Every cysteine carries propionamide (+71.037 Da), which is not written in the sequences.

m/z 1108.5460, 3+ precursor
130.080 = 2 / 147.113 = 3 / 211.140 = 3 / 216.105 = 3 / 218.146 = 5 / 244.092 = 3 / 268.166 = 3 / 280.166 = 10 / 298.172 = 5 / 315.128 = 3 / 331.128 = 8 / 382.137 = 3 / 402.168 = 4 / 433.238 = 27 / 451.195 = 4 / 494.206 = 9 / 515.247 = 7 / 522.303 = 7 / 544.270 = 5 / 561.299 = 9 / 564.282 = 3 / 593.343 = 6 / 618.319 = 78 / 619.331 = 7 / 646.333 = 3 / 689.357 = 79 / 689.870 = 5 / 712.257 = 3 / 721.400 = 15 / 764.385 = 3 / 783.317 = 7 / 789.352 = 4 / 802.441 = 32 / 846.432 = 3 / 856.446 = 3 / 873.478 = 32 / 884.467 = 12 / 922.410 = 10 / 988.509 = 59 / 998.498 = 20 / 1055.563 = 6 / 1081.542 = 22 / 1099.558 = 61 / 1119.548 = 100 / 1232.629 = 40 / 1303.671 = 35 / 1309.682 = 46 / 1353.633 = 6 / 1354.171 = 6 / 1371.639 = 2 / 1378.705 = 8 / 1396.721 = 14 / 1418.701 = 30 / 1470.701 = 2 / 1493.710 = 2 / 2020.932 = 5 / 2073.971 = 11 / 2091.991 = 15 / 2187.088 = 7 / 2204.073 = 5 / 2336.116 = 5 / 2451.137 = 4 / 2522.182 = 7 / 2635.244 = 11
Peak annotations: 147.11 y1 +K | 218.15 y2 +A | 433.24 y4 +SQ | 561.30 y5 +Q | 618.32 y6 +G | 689.36 y7 +A | 802.44 y8 +I | 873.48 y9 +A | 988.51 y10 +D | 1119.55 y11 +M | 1232.63 y12 +I | 1303.67 y13 +A | 1418.70 y14 +D | 522.30 b5 | 593.34 b6 +A | 721.40 b7 +Q | 884.47 b8 +Y | 998.50 b9 +N | 1099.56 b10 +T | 1309.68 b12 +PI | 1396.72 b13 +S | 764.39 b14^2+ +M | 2020.93 b18 | 2091.99 b19 +A | 2336.12 b21 +IM | 2451.14 b22 +D | 2522.18 b23 +A | 2635.24 b24 +I | 1353.63 b25^2+ +A | 544.27 y5-17 | 856.45 y9-17 | 268.17 b3-18 | 1081.54 b10-18 | 646.33 b12-18^2+ | 1378.71 b13-18 | 689.87 b13-18^2+ | 2073.97 b19-18 | 2187.09 b20-18 | 244.09 QD internal | 315.13 QDA internal
Shortlist: {"ATIVHAQYNTPISMYSQDAIMDAIAGQSQAK": "strong, 90%"}
PTMs: none
Theoretical neutral mass: 3322.5962 Da
Share of listed intensity explained: 88%
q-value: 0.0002
Protein match: LIM domain binding 3b (ldb3b, A0A8C4IDL8)
Taxon: Dicentrarchus labrax
Order taken from the database: A1-H5, P11-I12, Y15-Q17, S28-Q29

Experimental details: Organism of origin: Dicentrarchus labrax. The study tests how high pressure processing (600 MPa, 25 °C, 5 min) affects the quality and shelf life of European sea bass fillets stored at 2 °C, compared with unprocessed control fillets. Label-free SWATH-MS proteomics was run on pooled myofibrillar and sarcoplasmic protein extracts from control and processed fillets after short-term and long-term storage. Recorded for this sample: run type: pooled QC. The peptides come from proteins digested with trypsin. Spectra from TripleTOF 5600.